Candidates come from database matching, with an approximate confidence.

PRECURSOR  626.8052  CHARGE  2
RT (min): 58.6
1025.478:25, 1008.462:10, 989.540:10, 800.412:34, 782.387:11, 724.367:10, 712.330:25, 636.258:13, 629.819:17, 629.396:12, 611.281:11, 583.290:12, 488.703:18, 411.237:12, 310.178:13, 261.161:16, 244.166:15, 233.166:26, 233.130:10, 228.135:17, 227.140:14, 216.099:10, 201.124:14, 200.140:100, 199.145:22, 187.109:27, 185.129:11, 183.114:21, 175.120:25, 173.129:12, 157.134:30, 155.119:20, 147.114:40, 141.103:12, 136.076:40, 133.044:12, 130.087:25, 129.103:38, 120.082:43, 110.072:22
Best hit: NINEAQSWYK (confidence 99%)
Chemical formula: C56H81N15O18; Monoisotopic mass: 1251.5884 Da; Precursor error: +5.9 ppm; Share of listed intensity explained: 37%; Neutral mass: 1251.596 Da; Order not shown by the fragments: N1-I2, N3-E4, A5-Q6, S7-W8
Explained peaks:
a2 200.140
imm(Y) 136.076
y1 147.114
y1-H2O 129.103
y8 1025.478
y1-NH3 130.087
b2 228.135
y2 310.178
y4 583.290
y6 782.387

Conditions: The sample is from Candida albicans. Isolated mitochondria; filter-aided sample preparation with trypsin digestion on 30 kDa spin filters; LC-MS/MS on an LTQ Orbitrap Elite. Sample details: material: isolated mitochondria; extract: FASP trypsin digest. Digested with trypsin. The instrument was LTQ Orbitrap Elite, and the fragmentation method was HCD.